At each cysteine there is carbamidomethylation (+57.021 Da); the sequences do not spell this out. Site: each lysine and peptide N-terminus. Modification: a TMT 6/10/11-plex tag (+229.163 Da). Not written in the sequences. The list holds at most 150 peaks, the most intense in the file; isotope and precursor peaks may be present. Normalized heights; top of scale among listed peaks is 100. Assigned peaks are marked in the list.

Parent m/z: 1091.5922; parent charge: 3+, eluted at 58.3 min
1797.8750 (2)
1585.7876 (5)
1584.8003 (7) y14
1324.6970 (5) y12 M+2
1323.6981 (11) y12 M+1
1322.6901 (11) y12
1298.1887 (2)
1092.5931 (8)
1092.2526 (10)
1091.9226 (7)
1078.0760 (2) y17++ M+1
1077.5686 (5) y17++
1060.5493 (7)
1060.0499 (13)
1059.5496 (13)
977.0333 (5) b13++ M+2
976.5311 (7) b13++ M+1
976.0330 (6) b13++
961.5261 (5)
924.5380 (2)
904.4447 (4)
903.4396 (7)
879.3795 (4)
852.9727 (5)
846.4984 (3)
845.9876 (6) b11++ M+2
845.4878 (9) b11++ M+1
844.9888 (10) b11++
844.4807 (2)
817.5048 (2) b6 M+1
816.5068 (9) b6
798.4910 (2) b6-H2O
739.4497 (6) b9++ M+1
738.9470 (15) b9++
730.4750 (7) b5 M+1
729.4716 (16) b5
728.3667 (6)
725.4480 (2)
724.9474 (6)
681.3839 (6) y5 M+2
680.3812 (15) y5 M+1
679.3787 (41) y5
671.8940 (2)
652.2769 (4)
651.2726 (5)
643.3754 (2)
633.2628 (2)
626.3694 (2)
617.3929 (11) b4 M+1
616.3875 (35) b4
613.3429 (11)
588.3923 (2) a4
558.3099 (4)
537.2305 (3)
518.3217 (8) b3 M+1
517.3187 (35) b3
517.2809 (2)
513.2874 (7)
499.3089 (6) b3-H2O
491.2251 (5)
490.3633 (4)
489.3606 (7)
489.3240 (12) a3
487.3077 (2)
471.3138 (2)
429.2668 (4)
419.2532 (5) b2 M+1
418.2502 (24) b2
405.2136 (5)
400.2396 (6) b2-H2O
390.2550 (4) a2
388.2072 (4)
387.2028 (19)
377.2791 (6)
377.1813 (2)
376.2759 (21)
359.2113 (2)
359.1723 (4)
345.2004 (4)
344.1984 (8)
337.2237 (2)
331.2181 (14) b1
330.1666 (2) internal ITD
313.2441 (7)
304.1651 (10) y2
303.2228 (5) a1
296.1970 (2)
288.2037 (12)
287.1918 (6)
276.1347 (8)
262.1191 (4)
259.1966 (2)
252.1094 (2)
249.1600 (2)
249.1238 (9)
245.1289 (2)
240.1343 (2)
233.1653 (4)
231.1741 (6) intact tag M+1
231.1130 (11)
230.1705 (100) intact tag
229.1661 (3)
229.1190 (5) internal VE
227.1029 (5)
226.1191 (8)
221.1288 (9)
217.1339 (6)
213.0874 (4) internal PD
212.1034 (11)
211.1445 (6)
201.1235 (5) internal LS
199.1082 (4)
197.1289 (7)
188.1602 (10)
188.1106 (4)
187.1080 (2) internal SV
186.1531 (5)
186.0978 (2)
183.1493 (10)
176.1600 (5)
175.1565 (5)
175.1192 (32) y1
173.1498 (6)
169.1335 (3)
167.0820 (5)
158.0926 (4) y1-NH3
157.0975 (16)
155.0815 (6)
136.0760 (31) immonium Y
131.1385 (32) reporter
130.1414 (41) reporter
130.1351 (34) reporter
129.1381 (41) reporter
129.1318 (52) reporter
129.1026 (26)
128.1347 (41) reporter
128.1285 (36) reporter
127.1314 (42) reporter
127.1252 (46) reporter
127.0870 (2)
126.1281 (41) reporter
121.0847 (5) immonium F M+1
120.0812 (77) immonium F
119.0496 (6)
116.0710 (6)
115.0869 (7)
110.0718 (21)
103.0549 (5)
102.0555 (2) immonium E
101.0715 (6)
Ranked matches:
1. TSVVLSW(+15.99)TKPDFDGGSIITDYLVER - moderate
Measured neutral mass: 3271.755 Da

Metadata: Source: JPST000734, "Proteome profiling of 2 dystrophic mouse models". The sample is from Mus musculus. Sample details: strain: C57BL/6 background; material: tibialis anterior muscle; health: mixed: healthy and Duchenne muscular dystrophy models; multiplexed genotypes: wild type, mdx, mdx52 (3 mice each); fraction: IEF fraction 33. Proteolysis: trypsin. Tandem mass spectra were obtained on Q Exactive by means of HCD fragmentation.